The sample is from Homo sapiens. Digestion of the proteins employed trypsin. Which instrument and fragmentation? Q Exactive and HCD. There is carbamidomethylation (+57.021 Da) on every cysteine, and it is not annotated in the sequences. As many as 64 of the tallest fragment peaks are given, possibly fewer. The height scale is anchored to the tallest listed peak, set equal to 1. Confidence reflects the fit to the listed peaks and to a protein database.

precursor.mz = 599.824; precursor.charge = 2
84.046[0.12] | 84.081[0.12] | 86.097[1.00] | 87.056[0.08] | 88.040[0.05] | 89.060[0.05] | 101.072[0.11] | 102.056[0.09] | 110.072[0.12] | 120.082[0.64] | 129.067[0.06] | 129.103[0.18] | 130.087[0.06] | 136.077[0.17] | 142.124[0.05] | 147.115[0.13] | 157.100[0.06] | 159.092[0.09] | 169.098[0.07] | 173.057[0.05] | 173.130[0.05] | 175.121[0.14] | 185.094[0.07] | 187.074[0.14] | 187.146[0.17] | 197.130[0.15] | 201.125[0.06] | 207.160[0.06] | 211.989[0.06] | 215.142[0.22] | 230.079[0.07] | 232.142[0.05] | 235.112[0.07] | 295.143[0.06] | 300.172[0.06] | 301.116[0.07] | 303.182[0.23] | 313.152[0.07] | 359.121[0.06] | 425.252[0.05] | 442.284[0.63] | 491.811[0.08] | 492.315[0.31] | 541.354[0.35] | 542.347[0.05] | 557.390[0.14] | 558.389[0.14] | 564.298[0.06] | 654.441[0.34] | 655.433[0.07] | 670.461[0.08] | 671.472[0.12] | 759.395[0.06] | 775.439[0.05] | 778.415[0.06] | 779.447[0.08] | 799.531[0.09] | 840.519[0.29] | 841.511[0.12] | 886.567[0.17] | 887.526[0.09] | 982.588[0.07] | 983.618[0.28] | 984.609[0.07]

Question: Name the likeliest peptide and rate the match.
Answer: GDGEWLVPIGR 99%

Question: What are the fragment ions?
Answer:
- immonium E-H2O, 84.046
- immonium L/I, 86.097
- immonium D, 88.040
- immonium E, 102.056
- immonium W, 159.092
- b2, 173.057
- y1, 175.121
- b3, 230.079
- y2, 232.142
- b4, 359.121
- y4-NH3, 425.252
- y4, 442.284
- y5, 541.354
- y6, 654.441
- y7, 840.519

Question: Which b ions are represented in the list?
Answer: b2, b3 and b4.

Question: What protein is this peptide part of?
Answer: Ephrin type-B receptor 2 (EPHB2, P29323), residues 243 to 253.